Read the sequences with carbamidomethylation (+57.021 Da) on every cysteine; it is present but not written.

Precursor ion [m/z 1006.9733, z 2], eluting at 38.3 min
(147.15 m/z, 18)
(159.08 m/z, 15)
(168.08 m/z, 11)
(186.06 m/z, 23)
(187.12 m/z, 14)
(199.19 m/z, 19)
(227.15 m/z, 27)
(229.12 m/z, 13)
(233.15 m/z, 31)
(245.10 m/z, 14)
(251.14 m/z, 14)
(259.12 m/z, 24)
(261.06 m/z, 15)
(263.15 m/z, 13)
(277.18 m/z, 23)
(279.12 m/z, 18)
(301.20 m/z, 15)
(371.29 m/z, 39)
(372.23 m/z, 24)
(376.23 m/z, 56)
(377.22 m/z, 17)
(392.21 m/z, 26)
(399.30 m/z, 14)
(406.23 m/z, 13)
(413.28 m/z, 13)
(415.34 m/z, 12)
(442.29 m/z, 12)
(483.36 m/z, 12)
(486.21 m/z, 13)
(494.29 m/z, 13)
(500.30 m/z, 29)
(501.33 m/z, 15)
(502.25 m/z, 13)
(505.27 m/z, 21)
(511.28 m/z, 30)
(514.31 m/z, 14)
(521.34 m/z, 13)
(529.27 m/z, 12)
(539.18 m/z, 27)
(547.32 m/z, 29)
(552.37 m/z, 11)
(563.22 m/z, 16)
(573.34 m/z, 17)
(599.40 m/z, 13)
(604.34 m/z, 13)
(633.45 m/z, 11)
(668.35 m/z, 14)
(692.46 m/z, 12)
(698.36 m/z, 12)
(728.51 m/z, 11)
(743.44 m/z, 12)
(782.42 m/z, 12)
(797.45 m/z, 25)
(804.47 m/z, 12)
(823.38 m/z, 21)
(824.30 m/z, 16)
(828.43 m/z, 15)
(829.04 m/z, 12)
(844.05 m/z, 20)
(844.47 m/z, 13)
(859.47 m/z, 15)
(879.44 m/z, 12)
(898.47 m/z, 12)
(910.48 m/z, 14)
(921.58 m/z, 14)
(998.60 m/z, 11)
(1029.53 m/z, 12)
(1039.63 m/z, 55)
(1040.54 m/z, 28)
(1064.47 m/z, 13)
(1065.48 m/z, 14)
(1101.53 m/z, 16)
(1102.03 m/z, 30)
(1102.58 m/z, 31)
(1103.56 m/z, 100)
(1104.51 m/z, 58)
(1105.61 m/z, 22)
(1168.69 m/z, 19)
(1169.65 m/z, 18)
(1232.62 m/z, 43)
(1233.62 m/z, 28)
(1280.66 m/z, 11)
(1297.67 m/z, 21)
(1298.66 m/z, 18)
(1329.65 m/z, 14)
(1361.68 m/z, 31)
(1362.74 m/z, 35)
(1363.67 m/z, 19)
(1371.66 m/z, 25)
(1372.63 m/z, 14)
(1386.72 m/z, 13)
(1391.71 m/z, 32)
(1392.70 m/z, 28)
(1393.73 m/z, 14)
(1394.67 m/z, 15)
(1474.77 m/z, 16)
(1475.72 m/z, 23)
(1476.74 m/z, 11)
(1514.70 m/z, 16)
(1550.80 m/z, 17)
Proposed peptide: FIDYLEEPM[+15.9949]MEVEPVR [fairly confident]; FIDYLEEPMM[+15.9949]EVEPVR [doubtful]
The fragments leave the site open.
Calculated monoisotopic mass: 2011.9271 Da; Intensity explained: 30%; Bonds covered: 11 of 15; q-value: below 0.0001; Protein match: Copper amine oxidase-like protein (Nmar_0471, A9A181); Observed mass: 2011.932 Da; Order taken from the database: F1-I2, P8-M9, P14-R16
Ion assignments, assuming the first:
a_2 233.15
b_2 261.06
y_3 371.29
b_3 376.23
b_3 M+1 377.22
y_4 500.30
a_4 511.28
b_4-H2O 521.34
b_4 539.18
y_9++ 552.37
y_5 599.40
y_6 728.51
y_7 859.47
b_7 910.48
y_9 1103.56
y_9 M+1 1104.51
y_10 1232.62
y_10 M+1 1233.62
y_11 1361.68
y_12 1474.77

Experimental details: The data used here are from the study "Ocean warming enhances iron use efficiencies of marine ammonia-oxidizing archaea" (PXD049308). The sample comes from Nitrosopumilus maritimus SCM1. Experimental condition: strain: SCM1; material: whole cells; medium: trace metal clean medium with 1 mM ammonia. Protein digestion was performed with trypsin. MS used: Orbitrap Fusion. Fragment masses are of low resolution, good to about 0.5 m/z.